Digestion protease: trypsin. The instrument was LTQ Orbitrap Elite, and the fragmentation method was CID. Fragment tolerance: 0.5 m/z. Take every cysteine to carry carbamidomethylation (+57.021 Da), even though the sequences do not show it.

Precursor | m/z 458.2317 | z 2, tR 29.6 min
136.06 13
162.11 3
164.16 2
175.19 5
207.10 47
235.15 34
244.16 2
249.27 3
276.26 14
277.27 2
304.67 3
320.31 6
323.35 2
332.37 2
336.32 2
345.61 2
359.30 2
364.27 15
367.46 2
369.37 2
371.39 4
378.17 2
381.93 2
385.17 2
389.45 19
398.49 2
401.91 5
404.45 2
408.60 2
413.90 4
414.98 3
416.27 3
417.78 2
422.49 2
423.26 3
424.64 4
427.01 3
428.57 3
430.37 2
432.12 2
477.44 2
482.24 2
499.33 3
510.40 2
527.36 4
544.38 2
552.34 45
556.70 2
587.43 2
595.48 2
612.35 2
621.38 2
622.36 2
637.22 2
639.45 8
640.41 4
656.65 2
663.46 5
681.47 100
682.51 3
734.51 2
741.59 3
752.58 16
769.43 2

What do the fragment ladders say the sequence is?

The precursor m/z of 458.2317 at charge 2+ translates to a neutral mass of 914.449 Da.

The y-ion series, read from the C-terminus, with a start of 19.018 (water plus a proton):
y1 175.19: +156.17 = R
y2 276.26: +101.07 = T
y3 389.45: +113.19 = L/I
y4 552.34: +162.89 = Y
y5 681.47: +129.13 = E
y6 752.58: +71.11 = A
Last y -> MH+ (whole peptide): 162.88 = Y

From the N-terminus, the b series, with one proton (1.007) as its origin:
b2 235.15: +234.14 = a gap that fits A + Y, or F + S, or H + P, or M(+15.99) + S (order open)
b3 364.27: +129.12 = E
b4 527.36: +163.09 = Y
b5 640.41: +113.05 = L/I
b6 741.59: +101.18 = T
The last b ion falls 155.86 short of MH+ minus water, which corresponds to R

For the matched peptide, YAEYLTR, the calculated mass is 914.450 Da. These steps cannot tell L from I.

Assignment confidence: confident
Peak assignments:
m/z 175.19: y1
m/z 207.10: a2
m/z 235.15: b2
m/z 276.26: y2
m/z 336.32: a3
m/z 364.27: b3
m/z 371.39: y3-18
m/z 389.45: y3
m/z 499.33: a4
m/z 527.36: b4
m/z 552.34: y4
m/z 640.41: b5
m/z 663.46: y5-18
m/z 681.47: y5
m/z 682.51: y5 iso1
m/z 741.59: b6
m/z 752.58: y6